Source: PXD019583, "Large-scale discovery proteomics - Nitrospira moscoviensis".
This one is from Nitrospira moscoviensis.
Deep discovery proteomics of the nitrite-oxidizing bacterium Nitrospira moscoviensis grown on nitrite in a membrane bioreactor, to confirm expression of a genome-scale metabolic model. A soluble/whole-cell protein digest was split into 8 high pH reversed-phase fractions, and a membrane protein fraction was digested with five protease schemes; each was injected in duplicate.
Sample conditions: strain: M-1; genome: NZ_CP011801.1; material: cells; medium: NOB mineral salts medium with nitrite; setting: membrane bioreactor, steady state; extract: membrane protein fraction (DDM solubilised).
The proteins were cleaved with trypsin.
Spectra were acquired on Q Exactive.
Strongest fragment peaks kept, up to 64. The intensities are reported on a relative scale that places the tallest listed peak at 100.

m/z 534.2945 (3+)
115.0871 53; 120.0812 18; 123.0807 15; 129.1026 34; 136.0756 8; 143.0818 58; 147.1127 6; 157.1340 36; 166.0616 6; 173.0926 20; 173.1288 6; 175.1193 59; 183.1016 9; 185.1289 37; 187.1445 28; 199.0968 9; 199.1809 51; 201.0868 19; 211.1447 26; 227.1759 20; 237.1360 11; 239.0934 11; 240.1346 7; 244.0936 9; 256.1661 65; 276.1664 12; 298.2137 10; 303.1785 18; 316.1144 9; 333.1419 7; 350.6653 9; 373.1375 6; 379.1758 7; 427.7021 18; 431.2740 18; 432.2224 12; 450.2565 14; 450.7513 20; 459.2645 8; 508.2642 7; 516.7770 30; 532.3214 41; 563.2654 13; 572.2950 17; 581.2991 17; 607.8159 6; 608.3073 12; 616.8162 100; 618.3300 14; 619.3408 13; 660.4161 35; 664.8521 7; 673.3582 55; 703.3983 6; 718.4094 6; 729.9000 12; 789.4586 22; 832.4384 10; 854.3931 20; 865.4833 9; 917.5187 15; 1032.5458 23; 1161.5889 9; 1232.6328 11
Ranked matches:
1. AALLAEDQEKTKQR (prob. 0.99)
Modifications: none; Elemental formula: C67H117N21O24; Precursor mass error: +2.3 ppm; Intensity explained: 73%; Bond coverage: 12 of 13; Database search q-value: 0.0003; From protein: OmpA-like domain-containing protein (NITMOv2_2507, A0A0K2GD97); Organism: Nitrospira moscoviensis; Precursor neutral mass: 1599.862 Da
Annotated peaks: a(2) 115.0871, b(2) 143.0818, internal AL-CO 157.1340, internal AE-CO 173.0926, y(1) 175.1193, internal AL 185.1289, internal LL-CO 199.1809, internal AE 201.0868, internal LL 227.1759, internal DQ 244.0936, b(3) 256.1661, internal ALL 298.2137, y(2) 303.1785, internal AED 316.1144, internal EDQ 373.1375, y(3) 431.2740, y(7)-H2O^2 450.2565, y(7)-NH3^2 450.7513, y(7)^2 459.2645, y(8)-NH3^2 508.2642, y(8)^2 516.7770, y(4) 532.3214, y(9)-H2O^2 572.2950, y(9)^2 581.2991, y(10)-H2O^2 607.8159, y(10)-NH3^2 608.3073, y(10)^2 616.8162, y(5) 660.4161, y(11)-NH3^2 664.8521, y(11)^2 673.3582, y(12)^2 729.9000, y(6) 789.4586, y(7) 917.5187, y(8) 1032.5458, y(9) 1161.5889, y(10) 1232.6328